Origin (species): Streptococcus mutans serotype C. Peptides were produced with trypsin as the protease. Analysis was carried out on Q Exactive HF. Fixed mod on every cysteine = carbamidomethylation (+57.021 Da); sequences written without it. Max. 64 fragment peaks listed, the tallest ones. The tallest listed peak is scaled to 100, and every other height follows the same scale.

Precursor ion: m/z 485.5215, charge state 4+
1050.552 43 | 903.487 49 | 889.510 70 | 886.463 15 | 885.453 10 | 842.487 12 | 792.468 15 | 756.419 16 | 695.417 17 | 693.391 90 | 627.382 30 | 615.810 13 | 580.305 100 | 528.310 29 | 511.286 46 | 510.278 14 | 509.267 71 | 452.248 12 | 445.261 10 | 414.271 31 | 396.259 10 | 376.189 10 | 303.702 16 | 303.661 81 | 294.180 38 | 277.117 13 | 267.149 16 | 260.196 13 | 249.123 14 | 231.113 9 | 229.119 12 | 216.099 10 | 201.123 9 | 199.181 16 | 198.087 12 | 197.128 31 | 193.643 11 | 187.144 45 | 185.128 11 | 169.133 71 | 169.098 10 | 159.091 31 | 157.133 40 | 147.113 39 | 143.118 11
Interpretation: KATINVEFFPVLAGSAFK
Probability: 0.99
Lower-ranked matches: none
Modifications: none | Elemental formula: C93H143N21O24 | Monoisotopic mass: 1938.0615 Da | Error: -2.4 ppm | Intensity explained: 73% | Protein match: Elongation factor G (fusA, Q8DVV4) | Measured neutral mass: 1938.057 Da
Peak assignments: y(1) 147.113, y(2) 294.180, y(4) 452.248, y(5) 509.267, y(6) 580.305, y(7) 693.391, y(8) 792.468, y(9) 889.510, y(9)(2+) 445.261, b(4) 414.271, b(5) 528.310, b(6) 627.382, b(7) 756.419, b(8) 903.487, b(9) 1050.552, y(10)-NH3(2+) 510.278, b(4)-H2O 396.259, b(5)-NH3 511.286, b(8)-NH3 886.463, LA-CO internal 157.133, PV-CO internal 169.133, LA internal 185.128, PV internal 197.128, VE-CO internal 201.123, VE internal 229.119, EF-CO internal 249.123, EF internal 277.117